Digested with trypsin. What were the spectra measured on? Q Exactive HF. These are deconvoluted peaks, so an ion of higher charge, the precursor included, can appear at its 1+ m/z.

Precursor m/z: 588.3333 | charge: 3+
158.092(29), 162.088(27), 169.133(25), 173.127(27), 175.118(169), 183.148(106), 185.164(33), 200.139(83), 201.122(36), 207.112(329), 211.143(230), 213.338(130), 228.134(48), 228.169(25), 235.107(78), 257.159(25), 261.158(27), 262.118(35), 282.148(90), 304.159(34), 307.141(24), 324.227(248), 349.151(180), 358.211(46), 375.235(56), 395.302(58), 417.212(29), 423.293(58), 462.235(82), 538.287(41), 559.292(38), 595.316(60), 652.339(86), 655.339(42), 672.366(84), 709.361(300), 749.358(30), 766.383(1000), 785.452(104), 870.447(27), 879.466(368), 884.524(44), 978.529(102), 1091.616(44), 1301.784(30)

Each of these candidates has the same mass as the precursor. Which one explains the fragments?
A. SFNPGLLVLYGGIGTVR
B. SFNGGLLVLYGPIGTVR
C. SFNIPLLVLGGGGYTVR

SFNIPLLVLGGGGYTVR (C). Per candidate, the matched b and y ions number 4 for A, 4 for B and 16 for C.

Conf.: firm, 99%
Peak labels:
- 158.09: y1-NH3
- 173.13: internal TV-CO
- 175.12: y1
- 183.15: internal IP-CO
- 200.14: internal NI-CO
- 201.12: internal TV
- 207.11: a2
- 211.14: internal IP
- 228.13: internal NI
- 235.11: b2
- 257.16: y2-NH3
- 262.12: internal FN
- 324.23: internal IPL
- 349.15: b3
- 358.21: y3-NH3
- 375.24: y3
- 423.29: internal PLLV
- 462.24: b4
- 559.29: b5
- 595.32: y5
- 652.34: y6
- 655.34: b6-NH3
- 672.37: b6
- 709.36: y7
- 749.36: y8-NH3
- 766.38: y8
- 785.45: b7
- 879.47: y9
- 884.52: b8
- 978.53: y10
- 1091.62: y11